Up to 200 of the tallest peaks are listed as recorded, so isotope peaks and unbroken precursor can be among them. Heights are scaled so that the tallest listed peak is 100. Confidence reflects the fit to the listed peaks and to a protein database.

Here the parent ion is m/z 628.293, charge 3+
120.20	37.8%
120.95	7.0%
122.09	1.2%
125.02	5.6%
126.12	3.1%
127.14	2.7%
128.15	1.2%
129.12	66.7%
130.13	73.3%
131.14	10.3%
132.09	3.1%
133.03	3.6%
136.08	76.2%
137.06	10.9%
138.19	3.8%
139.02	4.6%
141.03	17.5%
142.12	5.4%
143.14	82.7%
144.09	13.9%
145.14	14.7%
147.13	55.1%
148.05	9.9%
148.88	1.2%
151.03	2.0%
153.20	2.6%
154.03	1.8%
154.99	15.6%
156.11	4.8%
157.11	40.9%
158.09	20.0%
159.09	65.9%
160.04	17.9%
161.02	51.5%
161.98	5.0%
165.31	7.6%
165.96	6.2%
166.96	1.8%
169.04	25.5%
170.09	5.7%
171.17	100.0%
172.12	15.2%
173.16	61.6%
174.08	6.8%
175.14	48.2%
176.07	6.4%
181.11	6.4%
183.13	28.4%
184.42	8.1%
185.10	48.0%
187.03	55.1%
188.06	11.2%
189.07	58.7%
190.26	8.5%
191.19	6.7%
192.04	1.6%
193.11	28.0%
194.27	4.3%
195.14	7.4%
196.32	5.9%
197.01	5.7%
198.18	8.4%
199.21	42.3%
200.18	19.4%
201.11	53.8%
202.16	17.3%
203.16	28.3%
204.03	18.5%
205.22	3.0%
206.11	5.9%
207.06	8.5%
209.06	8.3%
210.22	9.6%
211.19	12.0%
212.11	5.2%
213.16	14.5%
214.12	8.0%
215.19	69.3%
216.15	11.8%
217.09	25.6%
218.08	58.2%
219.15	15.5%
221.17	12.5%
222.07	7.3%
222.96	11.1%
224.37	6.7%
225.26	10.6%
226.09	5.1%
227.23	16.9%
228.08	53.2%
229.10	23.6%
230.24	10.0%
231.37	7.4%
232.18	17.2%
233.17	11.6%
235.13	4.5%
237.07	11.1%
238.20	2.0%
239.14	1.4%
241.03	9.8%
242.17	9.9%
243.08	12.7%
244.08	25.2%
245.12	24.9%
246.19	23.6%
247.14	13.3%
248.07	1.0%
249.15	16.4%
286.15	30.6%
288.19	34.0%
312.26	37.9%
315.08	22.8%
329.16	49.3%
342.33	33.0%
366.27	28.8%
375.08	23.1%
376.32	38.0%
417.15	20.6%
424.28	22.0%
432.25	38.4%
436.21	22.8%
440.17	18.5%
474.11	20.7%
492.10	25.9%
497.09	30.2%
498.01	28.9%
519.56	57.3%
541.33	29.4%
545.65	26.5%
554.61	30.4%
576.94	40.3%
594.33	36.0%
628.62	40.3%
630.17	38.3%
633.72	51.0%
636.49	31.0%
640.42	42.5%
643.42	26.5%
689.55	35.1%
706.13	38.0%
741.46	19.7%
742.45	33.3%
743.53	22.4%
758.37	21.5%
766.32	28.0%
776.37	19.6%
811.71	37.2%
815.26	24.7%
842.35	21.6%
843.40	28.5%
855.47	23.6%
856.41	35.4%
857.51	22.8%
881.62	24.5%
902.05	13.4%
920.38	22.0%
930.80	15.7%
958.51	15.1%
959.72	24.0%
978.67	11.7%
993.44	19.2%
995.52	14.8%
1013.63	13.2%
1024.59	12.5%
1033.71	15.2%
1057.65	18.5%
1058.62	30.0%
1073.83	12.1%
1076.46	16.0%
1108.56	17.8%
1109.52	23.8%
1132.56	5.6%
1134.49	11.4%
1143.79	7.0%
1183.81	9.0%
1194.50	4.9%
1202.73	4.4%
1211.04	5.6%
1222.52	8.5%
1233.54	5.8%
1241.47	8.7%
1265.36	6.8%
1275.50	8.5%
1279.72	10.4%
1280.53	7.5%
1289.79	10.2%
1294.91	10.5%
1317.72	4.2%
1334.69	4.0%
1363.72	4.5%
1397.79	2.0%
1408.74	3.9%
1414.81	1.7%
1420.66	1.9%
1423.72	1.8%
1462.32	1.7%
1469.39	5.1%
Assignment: STGEVMGIDHDFGTAFAK
Match probability: 99%
Intensity explained: 15%
Protein's organism: Mycolicibacterium smegmatis
Order taken from the database: S1-T2, G3-E4, M6-I8, G13-T14, A15-A17
Peak identities:
129.12  y1-H2O+
189.07  b2+
218.08  y2+ or a3+
147.13  y1+
161.02  a2+
120.20  F immonium
594.33  y6+
856.41  y8+
554.61  y10++
497.09  y9++
375.08  b4+
436.21  y4+
857.51  y8+ isotope
474.11  b5+
741.46  y7+
993.44  y9+
1108.56  y10+

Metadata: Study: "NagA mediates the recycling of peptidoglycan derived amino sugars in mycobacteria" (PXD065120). The sample analysed here came from Mycolicibacterium smegmatis. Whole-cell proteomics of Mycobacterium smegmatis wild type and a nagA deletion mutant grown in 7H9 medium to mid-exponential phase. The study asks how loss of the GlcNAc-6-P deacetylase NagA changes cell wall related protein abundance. The digestion used trypsin. Acquisition was done on Orbitrap Fusion. MS2 resolution: low (0.5 m/z tolerance).